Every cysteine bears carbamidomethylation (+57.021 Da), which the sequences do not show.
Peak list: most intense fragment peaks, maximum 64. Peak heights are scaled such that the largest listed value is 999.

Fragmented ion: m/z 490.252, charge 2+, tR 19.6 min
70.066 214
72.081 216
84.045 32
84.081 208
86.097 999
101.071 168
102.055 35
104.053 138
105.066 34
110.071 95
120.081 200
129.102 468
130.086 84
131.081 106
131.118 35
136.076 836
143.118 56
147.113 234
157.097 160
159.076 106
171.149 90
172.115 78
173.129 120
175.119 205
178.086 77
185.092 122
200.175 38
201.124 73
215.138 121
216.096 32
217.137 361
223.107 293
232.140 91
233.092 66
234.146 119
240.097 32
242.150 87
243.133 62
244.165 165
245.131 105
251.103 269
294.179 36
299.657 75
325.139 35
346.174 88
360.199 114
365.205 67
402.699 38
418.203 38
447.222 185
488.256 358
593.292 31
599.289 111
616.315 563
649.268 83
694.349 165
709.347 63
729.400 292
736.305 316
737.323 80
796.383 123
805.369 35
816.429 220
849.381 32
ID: YSIQQQGR
Estimated confidence: high
Mods: none | Calculated monoisotopic mass: 978.4883 Da | Share of listed intensity explained: 50% | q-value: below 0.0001 | Source protein: Bee-milk protein (100120303, A0A7M6UD16)
Peak labels: L/I immonium = 86.097 | Y immonium = 136.076 | y(5) = 616.315 | y(4) = 488.256 | a(2) = 223.107 | y(6) = 729.400 | b(2) = 251.103 | y(7) = 816.429 | y(1) = 175.119 | Q immonium = 101.071 | internal SI-CO = 173.129 | y(3) = 360.199 | y(5)-NH3 = 599.289 | y(2) = 232.140 | b(3)-H2O = 346.174 | internal IQ = 242.150 | internal SI = 201.124 | y(6)++ = 365.205 | b(2)-H2O = 233.092 | Q-NH3 immonium = 84.045

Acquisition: The sample is from Nasonia vitripennis. Digested with trypsin. Instrument = Q Exactive HF.